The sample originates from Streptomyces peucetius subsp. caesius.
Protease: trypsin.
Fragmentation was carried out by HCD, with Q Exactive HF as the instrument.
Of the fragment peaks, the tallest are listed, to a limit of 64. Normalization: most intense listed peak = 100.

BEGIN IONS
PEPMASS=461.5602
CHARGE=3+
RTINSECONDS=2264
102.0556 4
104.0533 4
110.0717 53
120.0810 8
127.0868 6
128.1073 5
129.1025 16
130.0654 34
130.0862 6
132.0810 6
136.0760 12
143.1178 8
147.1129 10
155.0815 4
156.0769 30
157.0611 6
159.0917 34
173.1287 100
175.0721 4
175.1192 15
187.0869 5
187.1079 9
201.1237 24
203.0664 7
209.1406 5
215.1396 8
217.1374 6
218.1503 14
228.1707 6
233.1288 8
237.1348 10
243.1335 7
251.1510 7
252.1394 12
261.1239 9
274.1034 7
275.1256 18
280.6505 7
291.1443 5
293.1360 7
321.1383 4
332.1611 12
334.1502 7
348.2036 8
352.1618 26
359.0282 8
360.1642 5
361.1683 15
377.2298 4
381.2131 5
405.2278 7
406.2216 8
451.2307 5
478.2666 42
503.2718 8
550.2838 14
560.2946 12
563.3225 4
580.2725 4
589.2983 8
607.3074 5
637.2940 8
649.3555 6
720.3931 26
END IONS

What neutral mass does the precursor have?
Computed: 1381.659 Da. Method: (m/z − 1.00728) × 3.

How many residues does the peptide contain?
A total of 12 residues.

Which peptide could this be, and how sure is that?
DVHVEGWGPLHH, very high

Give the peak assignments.
110.07 -> immonium H, 159.09 -> immonium W, 156.08 -> y(1), 352.16 -> b(3), 275.13 -> y(2)-H2O, 560.29 -> y(5), 252.14 -> y(4)(2+), 187.11 -> a(2), 637.29 -> b(6), 348.20 -> internal PLH, 503.27 -> y(4), 406.22 -> y(3), 293.14 -> y(2), 334.15 -> b(3)-H2O, 280.65 -> y(5)(2+), 405.23 -> internal GPLH, 451.23 -> b(4), 580.27 -> b(5), 102.06 -> immonium E

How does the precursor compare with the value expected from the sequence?
+4.4 ppm, based on a calculated m/z of 461.5582.

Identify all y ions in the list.
y1, y2, y3, y4 and y5.

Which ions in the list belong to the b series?
b3, b4, b5 and b6.